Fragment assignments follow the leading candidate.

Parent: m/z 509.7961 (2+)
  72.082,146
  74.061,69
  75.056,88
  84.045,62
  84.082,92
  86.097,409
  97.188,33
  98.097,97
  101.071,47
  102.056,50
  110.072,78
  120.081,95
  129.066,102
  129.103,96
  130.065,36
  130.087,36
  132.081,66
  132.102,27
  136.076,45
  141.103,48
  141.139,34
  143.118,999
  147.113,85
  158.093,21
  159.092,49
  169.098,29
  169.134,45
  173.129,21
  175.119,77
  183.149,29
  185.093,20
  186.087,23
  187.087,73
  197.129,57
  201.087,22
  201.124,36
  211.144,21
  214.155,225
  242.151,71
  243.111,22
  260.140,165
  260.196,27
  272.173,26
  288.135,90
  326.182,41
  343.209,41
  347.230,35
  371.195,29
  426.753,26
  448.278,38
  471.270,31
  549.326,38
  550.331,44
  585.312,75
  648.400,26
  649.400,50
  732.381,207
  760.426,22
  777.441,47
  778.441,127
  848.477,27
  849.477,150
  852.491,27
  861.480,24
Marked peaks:
mz,ion
147.113,y1 +K
260.196,y2 +L
347.230,y3 +S
448.278,y4 +T
549.326,y5 +T
648.400,y6 +V
777.441,y7 +E
848.477,y8 +A
242.151,b2 +[Carbamidomethyl]-IA
371.195,b3 +E
129.103,y1-H2O
130.087,y1-NH3
143.118,a1
214.155,a2
173.129,internal-VT-CO
201.087,internal-AE
201.124,internal-VT
72.082,V immonium
74.061,T immonium
84.045,E-H2O immonium
84.082,K-NH3 immonium
86.097,L/I immonium
102.056,E immonium
Proposed peptide: [Carbamidomethyl]-IAEVTTSLK [fair]
Precursor neutral mass: 1017.578 Da

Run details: Six edible insect species were profiled by nanoflow LC-MS/MS to build homology-based protein databases and detect allergens. The design compares species rather than treatments. Recorded for this sample: material: dried whole insect powder. Enzyme used for proteolysis: trypsin. Spectra were acquired on Q Exactive HF.